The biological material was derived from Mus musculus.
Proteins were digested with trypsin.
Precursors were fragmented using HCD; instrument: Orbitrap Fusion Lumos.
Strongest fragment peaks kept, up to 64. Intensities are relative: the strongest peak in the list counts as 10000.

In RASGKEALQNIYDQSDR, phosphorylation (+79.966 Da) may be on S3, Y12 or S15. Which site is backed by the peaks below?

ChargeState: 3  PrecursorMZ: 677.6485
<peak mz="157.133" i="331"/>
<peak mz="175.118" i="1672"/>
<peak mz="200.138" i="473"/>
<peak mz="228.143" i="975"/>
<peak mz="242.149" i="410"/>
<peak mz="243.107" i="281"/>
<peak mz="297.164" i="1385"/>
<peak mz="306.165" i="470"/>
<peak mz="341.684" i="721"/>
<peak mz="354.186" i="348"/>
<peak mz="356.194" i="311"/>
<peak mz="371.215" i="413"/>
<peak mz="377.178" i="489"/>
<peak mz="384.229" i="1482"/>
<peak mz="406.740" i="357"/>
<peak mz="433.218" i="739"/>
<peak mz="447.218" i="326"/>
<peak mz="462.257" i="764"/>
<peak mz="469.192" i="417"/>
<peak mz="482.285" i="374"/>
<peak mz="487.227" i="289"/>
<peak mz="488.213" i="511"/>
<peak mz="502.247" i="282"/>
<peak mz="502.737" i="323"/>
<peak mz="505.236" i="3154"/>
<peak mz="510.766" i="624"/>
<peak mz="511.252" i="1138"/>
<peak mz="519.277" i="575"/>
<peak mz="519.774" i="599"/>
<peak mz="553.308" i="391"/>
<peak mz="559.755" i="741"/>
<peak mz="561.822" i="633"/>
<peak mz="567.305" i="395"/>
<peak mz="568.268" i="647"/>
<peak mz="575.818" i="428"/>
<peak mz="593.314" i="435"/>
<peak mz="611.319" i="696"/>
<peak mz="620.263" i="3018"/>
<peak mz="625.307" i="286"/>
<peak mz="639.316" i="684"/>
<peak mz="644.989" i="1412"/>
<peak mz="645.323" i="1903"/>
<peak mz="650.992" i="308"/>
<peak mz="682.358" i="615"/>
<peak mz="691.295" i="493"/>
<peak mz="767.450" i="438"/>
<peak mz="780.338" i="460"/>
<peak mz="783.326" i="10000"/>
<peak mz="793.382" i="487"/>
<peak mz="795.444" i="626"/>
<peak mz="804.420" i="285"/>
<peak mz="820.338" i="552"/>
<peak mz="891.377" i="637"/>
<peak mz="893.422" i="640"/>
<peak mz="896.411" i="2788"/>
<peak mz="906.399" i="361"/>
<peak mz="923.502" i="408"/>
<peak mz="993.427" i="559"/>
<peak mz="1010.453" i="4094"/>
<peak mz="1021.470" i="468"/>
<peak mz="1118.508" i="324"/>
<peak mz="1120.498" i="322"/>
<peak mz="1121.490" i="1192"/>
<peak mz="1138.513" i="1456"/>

Assigned site S3: RAS[+79.9663]GKEALQNIYDQSDR. Judged by y6 at 783.326, y7 at 896.411 and y8 at 1010.453, the fit is to S3 and not to Y12. The modification must be on S3, not on S15, to fit y4 at 505.236, y6 at 783.326 and y8 at 1010.453.

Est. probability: 0.99
Peak annotations: y1 175.118, b2 228.143, int. LQ 242.149, int. QN 243.107, b3-H3PO4 297.164, b6-H3PO4 2+ 306.165, b7-H3PO4 2+ 341.684, b4-H3PO4 354.186, int. LQN 356.194, y3 377.178, b8 2+ 447.218, b9-H3PO4 2+ 462.257, b5-H3PO4 482.285, y4-H2O 487.227, y4-NH3 488.213, b9-H2O 2+ 502.247, b9-NH3 2+ 502.737, y4 505.236, b9 2+ 511.252, b10-H3PO4 2+ 519.277, b10-H3PO4 2+ isotope 519.774, b10-NH3 2+ 559.755, b10 2+ 568.268, b11-H3PO4 2+ 575.818, b6-H3PO4 611.319, y5 620.263, p-H3PO4 3+ 644.989, p-H3PO4 3+ isotope 645.323, b7-H3PO4 682.358, b6-H2O 691.295, b7 780.338, y6 783.326, b8-H3PO4 795.444, b8 893.422, y7 896.411, b9-H3PO4 923.502, y8-NH3 993.427, y8 1010.453, b9 1021.470, b10-NH3 1118.508, y9-H2O 1120.498, y9-NH3 1121.490, y9 1138.513